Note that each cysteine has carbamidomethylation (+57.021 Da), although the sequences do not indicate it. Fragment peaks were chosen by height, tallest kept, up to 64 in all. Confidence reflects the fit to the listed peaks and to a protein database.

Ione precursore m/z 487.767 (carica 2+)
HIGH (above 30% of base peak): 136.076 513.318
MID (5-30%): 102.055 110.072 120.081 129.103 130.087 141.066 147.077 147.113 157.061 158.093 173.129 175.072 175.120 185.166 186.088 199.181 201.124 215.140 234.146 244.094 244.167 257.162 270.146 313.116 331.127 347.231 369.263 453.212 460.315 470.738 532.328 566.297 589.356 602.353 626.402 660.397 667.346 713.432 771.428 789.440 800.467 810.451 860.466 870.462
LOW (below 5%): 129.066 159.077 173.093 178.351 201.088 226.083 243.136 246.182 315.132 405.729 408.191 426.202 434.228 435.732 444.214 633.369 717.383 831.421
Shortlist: {"SSSSLPLAGR": "confident"}
Modified residues: none
Calculated monoisotopic mass: 973.5193 Da
Share of listed intensity explained: 36%
Neutral mass: 973.519 Da
Order not shown by the fragments: P6-G9
Peaks accounted for: a2 = 147.08, b2-H2O = 157.06, y1-NH3 = 158.09, b2 = 175.07, y1 = 175.12, b3-H2O = 244.09, y5^2 = 257.16, b4-H2O = 331.13, b5-H2O = 444.21, y5 = 513.32, y6 = 626.40, y7 = 713.43, y8 = 800.47
Looks chimeric with: NAEAELLSK, charge 2, m/z 487.76; its peaks: y1 = 147.11, b2 = 186.09, y2 = 234.15, b3 = 315.13, y3 = 347.23, y4 = 460.32, y5 = 589.36, y6 = 660.40, y7 = 789.44

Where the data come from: The sample was prepared from Arabidopsis thaliana. Conditions of this sample: material: whole seedlings; time: 11 days old. Digestion protease: trypsin. The fragmentation method was HCD, and the measurements were made on Orbitrap Fusion Lumos.